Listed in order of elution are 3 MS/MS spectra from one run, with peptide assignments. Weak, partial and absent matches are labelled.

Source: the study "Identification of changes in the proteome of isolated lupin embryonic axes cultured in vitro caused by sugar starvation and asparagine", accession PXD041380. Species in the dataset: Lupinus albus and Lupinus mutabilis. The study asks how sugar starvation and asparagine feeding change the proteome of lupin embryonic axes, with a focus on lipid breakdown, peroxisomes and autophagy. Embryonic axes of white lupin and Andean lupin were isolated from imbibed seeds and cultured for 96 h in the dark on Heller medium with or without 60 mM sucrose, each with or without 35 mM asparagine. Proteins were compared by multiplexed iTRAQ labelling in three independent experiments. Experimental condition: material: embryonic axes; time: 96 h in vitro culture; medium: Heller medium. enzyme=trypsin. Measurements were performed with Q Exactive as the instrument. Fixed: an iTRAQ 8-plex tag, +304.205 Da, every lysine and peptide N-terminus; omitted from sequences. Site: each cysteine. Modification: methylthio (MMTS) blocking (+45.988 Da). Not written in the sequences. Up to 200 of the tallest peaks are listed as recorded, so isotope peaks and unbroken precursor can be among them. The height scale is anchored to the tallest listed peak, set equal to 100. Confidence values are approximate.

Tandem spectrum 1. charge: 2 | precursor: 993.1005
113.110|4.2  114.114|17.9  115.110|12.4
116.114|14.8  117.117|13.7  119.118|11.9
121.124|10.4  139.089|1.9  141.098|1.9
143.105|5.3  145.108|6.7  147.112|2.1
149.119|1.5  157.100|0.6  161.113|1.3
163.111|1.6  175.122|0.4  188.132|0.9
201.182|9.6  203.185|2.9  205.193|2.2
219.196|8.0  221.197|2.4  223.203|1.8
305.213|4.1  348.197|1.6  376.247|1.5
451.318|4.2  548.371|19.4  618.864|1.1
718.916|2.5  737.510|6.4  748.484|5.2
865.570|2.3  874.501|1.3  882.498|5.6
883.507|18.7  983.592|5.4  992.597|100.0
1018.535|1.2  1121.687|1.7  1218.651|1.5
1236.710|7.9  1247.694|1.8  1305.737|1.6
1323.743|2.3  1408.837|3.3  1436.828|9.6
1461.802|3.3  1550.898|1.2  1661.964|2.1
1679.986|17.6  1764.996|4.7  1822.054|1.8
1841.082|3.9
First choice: KQQQDSLPK isolated at M+1 (firm, 99%)
Elemental formula: C66[13C]21H150N23[15N]3O25 | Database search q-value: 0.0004 | Observed mass: 1984.186 Da (M+1 peak)
Fragment annotation: 113.110 -> reporter; 114.114 -> reporter; 115.110 -> reporter; 116.114 -> reporter; 117.117 -> reporter; 119.118 -> reporter; 305.213 -> intact tag; 451.318 -> y1; 548.371 -> y2; 618.864 -> b5++; 718.916 -> b7++; 737.510 -> b1; 748.484 -> y4; 865.570 -> b2; 983.592 -> precursor-H2O++; 992.597 -> precursor++; 1121.687 -> b4; 1236.710 -> b5; 1247.694 -> y8; 1305.737 -> b6-H2O; 1323.743 -> b6; 1408.837 -> a7; 1436.828 -> b7

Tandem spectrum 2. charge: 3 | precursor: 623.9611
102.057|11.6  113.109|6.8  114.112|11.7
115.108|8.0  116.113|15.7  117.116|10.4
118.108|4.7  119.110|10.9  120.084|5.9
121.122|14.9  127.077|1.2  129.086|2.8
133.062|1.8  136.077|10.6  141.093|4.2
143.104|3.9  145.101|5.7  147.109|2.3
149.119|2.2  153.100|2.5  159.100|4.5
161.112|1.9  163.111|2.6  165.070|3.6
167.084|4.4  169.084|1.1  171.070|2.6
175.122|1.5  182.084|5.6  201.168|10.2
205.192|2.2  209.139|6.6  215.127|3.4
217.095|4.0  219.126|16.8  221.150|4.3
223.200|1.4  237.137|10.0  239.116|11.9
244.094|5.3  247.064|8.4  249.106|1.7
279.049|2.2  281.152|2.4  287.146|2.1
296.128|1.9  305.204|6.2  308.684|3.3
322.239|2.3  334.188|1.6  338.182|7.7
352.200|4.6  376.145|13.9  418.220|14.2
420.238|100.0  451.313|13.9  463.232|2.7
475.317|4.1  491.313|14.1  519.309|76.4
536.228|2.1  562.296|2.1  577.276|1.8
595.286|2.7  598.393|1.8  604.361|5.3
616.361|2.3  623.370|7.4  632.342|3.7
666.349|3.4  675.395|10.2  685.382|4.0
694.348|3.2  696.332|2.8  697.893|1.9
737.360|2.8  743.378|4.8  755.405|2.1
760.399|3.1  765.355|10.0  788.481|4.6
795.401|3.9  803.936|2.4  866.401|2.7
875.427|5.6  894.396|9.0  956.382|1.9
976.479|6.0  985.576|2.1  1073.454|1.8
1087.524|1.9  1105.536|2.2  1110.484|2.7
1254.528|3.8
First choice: DVPCETDQLTHVY (firm, 99%)
Elemental formula: C73[13C]7H124N19[15N]O27S2 | Precursor mass error: +1.2 ppm | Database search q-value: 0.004 | Observed mass: 1868.861 Da | Cleavage: one end was not made by the enzyme
Fragment annotation: 113.109 -> reporter; 114.112 -> reporter; 115.108 -> reporter; 116.113 -> reporter; 117.116 -> reporter; 118.108 -> reporter; 119.110 -> reporter; 121.122 -> reporter; 136.077 -> immonium Y; 182.084 -> y1; 209.139 -> HV-CO internal; 237.137 -> HV internal; 239.116 -> TH internal; 244.094 -> DQ internal; 279.049 -> CE internal; 281.152 -> y2; 334.188 -> LTH-H2O internal; 338.182 -> THV internal; 352.200 -> LTH internal; 420.238 -> b1; 491.313 -> a2; 519.309 -> b2; 616.361 -> b3; 632.342 -> y5; 737.360 -> a4; 743.378 -> y6-NH3; 760.399 -> y6; 765.355 -> b4; 866.401 -> a5; 875.427 -> y7; 894.396 -> b5; 976.479 -> y8; 1087.524 -> y9-H2O; 1105.536 -> y9; 1110.484 -> b7; 1254.528 -> y10

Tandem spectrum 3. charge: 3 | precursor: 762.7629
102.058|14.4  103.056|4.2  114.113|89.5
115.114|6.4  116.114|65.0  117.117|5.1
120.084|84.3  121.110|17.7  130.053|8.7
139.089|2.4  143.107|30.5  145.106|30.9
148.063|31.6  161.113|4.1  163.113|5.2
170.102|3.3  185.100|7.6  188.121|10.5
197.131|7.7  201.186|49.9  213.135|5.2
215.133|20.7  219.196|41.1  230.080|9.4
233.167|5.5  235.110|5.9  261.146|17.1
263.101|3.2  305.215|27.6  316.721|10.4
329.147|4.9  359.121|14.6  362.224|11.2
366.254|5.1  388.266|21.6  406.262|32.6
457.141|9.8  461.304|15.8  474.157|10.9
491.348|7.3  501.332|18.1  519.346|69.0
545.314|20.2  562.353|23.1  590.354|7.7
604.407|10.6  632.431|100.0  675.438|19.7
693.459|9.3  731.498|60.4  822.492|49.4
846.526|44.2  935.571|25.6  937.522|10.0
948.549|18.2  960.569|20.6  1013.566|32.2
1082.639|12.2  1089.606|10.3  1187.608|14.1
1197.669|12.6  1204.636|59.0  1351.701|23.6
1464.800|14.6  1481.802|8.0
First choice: no reliable match
Observed mass: 2285.267 Da